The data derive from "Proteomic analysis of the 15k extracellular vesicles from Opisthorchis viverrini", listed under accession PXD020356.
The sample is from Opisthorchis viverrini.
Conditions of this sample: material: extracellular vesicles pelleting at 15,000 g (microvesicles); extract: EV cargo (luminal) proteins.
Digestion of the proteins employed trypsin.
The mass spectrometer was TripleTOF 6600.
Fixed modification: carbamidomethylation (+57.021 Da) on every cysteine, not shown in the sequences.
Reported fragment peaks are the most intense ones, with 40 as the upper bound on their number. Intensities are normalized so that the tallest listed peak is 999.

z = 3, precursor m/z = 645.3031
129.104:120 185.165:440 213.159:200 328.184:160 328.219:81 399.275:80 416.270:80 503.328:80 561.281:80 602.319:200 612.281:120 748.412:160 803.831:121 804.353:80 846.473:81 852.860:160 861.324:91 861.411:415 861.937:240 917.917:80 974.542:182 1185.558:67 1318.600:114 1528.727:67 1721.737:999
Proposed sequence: VLDCQDNDQETLEAKR
Confidence: 90%
Modifications: only the fixed ones | Chemical formula: C77H128N24O32S | Monoisotopic mass: 1932.8847 Da | Matched intensity: 56% | Cleavages seen: 6 of 15 | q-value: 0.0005 | Precursor neutral mass: 1932.887 Da | Order not shown by the fragments: C4-Q5, D6-D8, E10-R16
Labelled peaks: 185.165 -> a2; 213.159 -> b2; 328.184 -> b3; 612.281 -> y15+++; 846.473 -> y7; 852.860 -> y14-NH3++; 917.917 -> y15++; 974.542 -> y8; 1318.600 -> y11; 1721.737 -> y14